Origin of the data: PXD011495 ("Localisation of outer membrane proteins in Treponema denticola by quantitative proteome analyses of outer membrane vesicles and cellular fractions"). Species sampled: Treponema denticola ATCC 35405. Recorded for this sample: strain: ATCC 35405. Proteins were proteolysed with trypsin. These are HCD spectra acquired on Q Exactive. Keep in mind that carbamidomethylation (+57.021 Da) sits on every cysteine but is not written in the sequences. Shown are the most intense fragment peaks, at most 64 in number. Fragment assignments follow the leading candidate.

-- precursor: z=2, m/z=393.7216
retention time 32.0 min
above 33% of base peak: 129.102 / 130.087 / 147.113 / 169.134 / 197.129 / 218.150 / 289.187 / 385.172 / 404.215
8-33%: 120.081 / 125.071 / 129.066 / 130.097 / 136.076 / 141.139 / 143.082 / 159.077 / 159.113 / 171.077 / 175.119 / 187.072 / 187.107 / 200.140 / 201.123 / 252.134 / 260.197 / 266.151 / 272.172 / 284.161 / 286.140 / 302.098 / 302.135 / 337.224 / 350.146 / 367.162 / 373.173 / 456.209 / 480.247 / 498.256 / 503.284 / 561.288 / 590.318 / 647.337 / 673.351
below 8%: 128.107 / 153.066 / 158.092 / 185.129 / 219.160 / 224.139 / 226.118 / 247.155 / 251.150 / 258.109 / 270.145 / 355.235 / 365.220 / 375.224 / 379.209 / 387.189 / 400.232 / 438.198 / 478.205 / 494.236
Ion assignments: y1 +K (147.113); y2 +A (218.150); y3 +A (289.187); y4 +D (404.215); y5 +V (503.284); y6 +S (590.318); y7 +G (647.337); b2 +(+26.02)-IG (197.129); b3 +S (284.161); b5 +VD (498.256); y1-18 (129.102); y1-17 (130.087); y2-18 (200.140); y2-17 (201.123); y4-17 (387.189); b3-18 (266.151); b4-18 (365.220); b5-18 (480.247); a2 (169.134); int. AA (143.082); int. DA-28 (159.077); int. SV-28 (159.113); int. DA (187.072); int. SV (187.107); int. DAA (258.109); int. VDA (286.140); int. SVD (302.135); int. SVDA (373.173)
What it could be:
1. (+26.02)-IGSVDAAK (prob. 90%)
Mods: an acetaldehyde adduct on the N-terminus | Calculated monoisotopic mass: 785.4283 Da | Bond coverage: 7 of 7 | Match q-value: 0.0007 | Protein: Desulfoferrodoxin/neelaredoxin (TDE_1754, Q73LV8) | Species: Treponema denticola | Measured neutral mass: 785.429 Da | Residues the ladder does not order: none